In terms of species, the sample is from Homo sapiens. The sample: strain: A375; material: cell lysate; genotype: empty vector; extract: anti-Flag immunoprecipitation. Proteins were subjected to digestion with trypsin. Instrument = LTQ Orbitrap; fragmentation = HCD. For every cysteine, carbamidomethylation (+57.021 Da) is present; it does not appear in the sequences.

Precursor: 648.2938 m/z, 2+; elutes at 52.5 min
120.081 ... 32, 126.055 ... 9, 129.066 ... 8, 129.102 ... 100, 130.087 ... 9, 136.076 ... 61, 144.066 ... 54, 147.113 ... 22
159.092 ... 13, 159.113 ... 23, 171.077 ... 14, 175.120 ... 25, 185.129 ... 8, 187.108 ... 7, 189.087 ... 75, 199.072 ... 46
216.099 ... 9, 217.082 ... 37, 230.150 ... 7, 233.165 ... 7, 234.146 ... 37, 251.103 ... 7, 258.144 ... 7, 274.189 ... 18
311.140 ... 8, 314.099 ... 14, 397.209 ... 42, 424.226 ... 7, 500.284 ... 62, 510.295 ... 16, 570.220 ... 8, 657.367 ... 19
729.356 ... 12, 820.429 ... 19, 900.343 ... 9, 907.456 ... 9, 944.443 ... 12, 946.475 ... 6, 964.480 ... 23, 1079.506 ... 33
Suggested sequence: DTDGSYFLYSK
Certainty: near certain
PTMs: none | Elemental formula: C59H82N12O21 | Mass error: +1.0 ppm | Explained intensity: 67% | Bond coverage: 9 of 10 | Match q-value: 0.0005 | Measured neutral mass: 1294.573 Da | Peptide ends: one end was not made by the enzyme | Order not fixed by the main ion series: D1-T2
Labelled peaks: 120.081 (Imm-F) | 129.102 (y1-H2O+) | 130.087 (y1-NH3+) | 136.076 (Imm-Y) | 147.113 (y1+) | 189.087 (a2+) | 199.072 (b2-H2O+) | 217.082 (b2+) | 234.146 (y2+) | 251.103 (internal SY) | 311.140 (internal YF) | 314.099 (b3-H2O+) | 397.209 (y3+) | 424.226 (internal YFL) | 510.295 (y4+) | 657.367 (y5+) | 820.429 (y6+) | 907.456 (y7+) | 946.475 (y8-H2O+) | 964.480 (y8+) | 1079.506 (y9+)